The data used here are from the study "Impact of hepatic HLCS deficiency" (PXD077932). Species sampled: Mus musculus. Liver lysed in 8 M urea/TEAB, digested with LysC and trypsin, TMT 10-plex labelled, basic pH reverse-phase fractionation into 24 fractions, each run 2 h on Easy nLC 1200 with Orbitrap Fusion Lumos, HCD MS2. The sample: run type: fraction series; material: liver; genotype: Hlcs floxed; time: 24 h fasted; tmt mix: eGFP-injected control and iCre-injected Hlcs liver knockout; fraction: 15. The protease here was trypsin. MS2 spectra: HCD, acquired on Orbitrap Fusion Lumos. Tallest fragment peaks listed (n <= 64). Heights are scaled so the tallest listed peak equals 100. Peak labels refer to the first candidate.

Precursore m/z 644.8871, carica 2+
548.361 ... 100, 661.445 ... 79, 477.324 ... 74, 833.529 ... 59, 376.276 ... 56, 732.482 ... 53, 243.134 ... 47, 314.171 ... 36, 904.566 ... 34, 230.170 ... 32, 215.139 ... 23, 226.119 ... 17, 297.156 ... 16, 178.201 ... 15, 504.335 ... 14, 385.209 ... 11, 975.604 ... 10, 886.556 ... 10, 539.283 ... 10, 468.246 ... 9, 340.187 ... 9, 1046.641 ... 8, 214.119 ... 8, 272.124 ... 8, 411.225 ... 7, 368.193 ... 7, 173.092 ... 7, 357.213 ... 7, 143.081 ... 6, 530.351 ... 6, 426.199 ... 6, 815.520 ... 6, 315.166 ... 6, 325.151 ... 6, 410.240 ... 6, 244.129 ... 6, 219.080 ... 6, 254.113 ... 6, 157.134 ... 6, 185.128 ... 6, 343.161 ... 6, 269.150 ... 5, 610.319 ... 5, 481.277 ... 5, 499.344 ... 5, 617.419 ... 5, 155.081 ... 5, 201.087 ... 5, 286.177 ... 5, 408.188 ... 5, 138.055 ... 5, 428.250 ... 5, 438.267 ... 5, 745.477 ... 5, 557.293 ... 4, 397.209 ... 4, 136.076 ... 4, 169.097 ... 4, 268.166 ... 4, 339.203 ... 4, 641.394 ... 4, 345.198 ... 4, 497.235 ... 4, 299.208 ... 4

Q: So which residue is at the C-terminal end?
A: Lysine (K).

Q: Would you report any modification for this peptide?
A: Yes, this peptide has a TMT 6/10/11-plex tag on K11.

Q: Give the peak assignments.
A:
- 376.276: y1
- 477.324: y2
- 548.361: y3
- 661.445: y4
- 732.482: y5
- 833.529: y6
- 904.566: y7
- 975.604: y8
- 1046.641: y9
- 243.134: b2
- 314.171: b3
- 385.209: b4
- 557.293: b6
- 530.351: y3-H2O
- 815.520: y6-H2O
- 886.556: y7-H2O
- 539.283: b6-H2O
- 610.319: b7-H2O
- 215.139: a2
- 286.177: a3
- 357.213: a4
- 143.081: AA internal
- 155.081: AT-H2O internal
- 157.134: AL-CO internal
- 173.092: AT internal
- 185.128: AL internal
- 201.087: EA internal
- 214.119: AAA internal
- 226.119: AAT-H2O internal
- 244.129: AAT internal
- 254.113: EAA-H2O internal
- 272.124: EAA internal
- 315.166: AAAT internal
- 343.161: EAAA internal
- 230.170: tag ion

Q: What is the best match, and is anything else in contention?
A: LEAAATALATK[+229.1629]
Confidence in the match: high, 99%

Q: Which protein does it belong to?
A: Large ribosomal subunit protein uL4 (Rpl4, Q9D8E6), residues 354 to 364.

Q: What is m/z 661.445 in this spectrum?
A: m/z: 661.445 | Ion: y4 | Description: the last 4 residues (LATK), charge 1+

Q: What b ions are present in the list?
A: b2, b3, b4 and b6.

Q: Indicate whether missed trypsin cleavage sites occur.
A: No missed sites.